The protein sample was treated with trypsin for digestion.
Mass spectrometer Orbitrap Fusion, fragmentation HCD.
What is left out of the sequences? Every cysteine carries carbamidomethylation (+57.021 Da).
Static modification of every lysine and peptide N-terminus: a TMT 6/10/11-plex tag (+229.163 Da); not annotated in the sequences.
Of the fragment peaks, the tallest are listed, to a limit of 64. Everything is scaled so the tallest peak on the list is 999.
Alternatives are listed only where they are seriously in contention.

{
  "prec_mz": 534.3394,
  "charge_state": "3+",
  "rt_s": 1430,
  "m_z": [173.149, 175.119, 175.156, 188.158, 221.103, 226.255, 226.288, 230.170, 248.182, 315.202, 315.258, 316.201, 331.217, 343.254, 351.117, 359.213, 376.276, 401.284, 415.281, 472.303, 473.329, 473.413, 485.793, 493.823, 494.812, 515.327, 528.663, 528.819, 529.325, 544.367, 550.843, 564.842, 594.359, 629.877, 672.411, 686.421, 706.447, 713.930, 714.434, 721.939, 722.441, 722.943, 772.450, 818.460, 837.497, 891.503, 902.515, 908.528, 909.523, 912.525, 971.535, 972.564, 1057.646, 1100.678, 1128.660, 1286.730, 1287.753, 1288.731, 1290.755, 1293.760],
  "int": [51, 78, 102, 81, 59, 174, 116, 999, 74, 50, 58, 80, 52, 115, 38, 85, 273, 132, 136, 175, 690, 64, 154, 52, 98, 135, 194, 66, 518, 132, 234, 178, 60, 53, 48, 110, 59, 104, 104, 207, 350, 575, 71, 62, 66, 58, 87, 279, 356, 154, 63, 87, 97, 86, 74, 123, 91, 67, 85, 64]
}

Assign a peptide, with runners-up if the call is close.
LKENNAPK
Confidence in the match: 99%

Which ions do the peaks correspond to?
230.170  tag ion
315.258  a1
343.254  b1
376.276  y1
415.281  b3^2+
472.303  b4^2+
473.329  y2
528.663  precursor-17^3+
529.325  b5^2+
544.367  y3
564.842  b6^2+
629.877  y7^2+
772.450  y5
1057.646  b5

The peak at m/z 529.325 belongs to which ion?
Assignment for m/z 529.325: b5^2+, i.e. the first 5 residues (LKENN), charge 2+.

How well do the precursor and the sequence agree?
A theoretical m/z of 534.3378 puts the error at +2.9 ppm.

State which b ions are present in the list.
b1, b3, b4, b5 and b6.

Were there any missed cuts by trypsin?
Uncut after K2; total 1.